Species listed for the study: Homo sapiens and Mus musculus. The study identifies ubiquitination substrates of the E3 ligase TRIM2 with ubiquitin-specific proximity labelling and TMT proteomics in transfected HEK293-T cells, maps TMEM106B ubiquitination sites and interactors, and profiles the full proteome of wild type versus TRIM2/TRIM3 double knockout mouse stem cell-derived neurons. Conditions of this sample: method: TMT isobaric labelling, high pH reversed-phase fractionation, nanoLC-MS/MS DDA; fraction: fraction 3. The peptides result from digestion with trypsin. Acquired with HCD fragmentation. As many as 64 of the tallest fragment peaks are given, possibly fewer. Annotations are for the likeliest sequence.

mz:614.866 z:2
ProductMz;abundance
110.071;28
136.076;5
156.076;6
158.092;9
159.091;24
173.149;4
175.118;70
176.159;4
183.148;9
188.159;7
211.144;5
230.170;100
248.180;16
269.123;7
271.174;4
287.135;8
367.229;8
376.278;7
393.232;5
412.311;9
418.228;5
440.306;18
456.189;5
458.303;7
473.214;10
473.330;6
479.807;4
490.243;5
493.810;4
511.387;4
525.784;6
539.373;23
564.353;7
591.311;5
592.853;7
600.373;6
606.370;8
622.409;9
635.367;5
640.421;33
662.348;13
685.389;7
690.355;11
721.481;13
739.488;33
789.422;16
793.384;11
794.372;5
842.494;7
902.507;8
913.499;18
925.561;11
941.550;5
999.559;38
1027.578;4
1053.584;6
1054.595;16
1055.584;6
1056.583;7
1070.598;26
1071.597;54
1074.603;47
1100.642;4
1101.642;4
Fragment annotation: 175.118 (y1) | 490.243 (y3) | 690.355 (y5) | 789.422 (y6) | 902.507 (y7) | 440.306 (b2) | 539.373 (b3) | 640.421 (b4) | 739.488 (b5) | 925.561 (b6) | 158.092 (y1-NH3) | 287.135 (y2-NH3) | 473.214 (y3-NH3) | 622.409 (b4-H2O) | 721.481 (b5-H2O) | 412.311 (a2) | 159.091 (imm W) | 230.170 (tag ion)
Top candidate: [+229.1629]-PIVTVWER
Reliability: 99%
Modifications: a TMT 6/10/11-plex tag on the N-terminus | Theoretical neutral mass: 1227.7178 Da | Explained intensity: 47% | Cleavages seen: 7 of 7 | Stretches of unproven order: none